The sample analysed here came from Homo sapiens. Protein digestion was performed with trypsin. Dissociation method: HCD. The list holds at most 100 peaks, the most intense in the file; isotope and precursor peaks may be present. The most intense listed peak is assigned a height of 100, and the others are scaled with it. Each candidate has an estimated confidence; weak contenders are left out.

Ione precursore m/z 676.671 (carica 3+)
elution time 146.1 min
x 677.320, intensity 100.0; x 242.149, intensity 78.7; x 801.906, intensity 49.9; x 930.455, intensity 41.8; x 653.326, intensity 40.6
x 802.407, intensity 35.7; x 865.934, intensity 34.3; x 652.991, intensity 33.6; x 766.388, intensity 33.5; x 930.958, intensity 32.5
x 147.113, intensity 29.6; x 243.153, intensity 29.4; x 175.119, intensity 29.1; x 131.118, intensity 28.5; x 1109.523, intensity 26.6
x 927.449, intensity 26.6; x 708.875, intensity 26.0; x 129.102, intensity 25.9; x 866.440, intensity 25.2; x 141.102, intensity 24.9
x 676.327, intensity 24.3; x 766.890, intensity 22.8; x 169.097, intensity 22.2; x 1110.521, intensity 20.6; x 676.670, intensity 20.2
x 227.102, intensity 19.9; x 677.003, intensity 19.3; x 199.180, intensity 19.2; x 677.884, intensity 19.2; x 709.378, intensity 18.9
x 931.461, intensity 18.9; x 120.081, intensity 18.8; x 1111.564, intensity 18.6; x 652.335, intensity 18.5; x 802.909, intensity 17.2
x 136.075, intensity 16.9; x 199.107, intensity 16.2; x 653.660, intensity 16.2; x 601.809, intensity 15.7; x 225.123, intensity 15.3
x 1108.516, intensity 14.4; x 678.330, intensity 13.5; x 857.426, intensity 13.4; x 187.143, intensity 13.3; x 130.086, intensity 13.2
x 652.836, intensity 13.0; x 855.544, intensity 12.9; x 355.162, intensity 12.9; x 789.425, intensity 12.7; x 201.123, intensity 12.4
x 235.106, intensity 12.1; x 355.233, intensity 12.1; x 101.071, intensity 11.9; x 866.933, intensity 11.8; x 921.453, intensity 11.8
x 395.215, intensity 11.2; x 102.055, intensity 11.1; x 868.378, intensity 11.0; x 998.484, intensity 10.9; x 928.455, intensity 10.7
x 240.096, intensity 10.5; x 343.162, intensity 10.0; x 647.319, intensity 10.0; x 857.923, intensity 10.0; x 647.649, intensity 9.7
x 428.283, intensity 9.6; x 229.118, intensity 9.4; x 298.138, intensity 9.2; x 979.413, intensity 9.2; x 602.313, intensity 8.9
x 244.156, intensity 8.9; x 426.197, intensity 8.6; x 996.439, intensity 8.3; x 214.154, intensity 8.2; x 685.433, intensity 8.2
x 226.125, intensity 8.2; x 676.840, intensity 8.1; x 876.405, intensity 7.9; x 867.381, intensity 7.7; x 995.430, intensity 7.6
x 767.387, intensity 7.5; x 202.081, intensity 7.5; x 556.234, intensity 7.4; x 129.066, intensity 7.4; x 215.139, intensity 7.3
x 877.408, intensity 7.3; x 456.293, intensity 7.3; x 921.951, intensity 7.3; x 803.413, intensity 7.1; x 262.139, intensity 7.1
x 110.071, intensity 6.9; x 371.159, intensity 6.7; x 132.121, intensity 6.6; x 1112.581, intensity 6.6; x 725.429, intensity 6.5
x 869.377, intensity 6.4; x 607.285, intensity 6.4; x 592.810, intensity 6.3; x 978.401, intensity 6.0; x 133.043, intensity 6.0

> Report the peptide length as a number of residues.
19 residues in total.

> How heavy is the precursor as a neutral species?
2026.991 Da; that is (m/z − 1.00728) times 3.

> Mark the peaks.
y1+ at 175.119, y6+ at 789.425, y6++ at 395.215, y11++ at 601.809, y12++ at 652.335, y13++ at 708.875, y14++ at 766.388, y15++ at 801.906, y16++ at 865.934, y17++ at 930.455, y18+++ at 652.991, b2+ at 169.097, b3+ at 298.138, b4+ at 426.197, b18++ at 927.449, y11-H2O++ at 592.810, y16-NH3++ at 857.426, y17-H2O++ at 921.453, a2+ at 141.102, precursor+++ at 676.670, int GAL at 242.149, int PEQ at 355.162, imm. Q at 101.071, imm. E at 102.055, int GAL M+1 at 243.153, int GAL M+2 at 244.156, y11++ M+1 at 602.313, y12++ M+1 at 652.836, y18+++ M+1 at 653.326, y18+++ M+2 at 653.660, precursor+++ M+1 at 677.003, y13++ M+1 at 709.378, y14++ M+1 at 766.890, y14++ M+2 at 767.387, y15++ M+1 at 802.407, y15++ M+2 at 802.909, y15++ M+3 at 803.413, y16-NH3++ M+1 at 857.923, y16++ M+1 at 866.440, y16++ M+2 at 866.933, y17-H2O++ M+1 at 921.951, y17++ M+1 at 930.958, y17++ M+2 at 931.461

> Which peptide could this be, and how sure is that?
APEQADLTGGALDRSELER
Posterior probability: 99%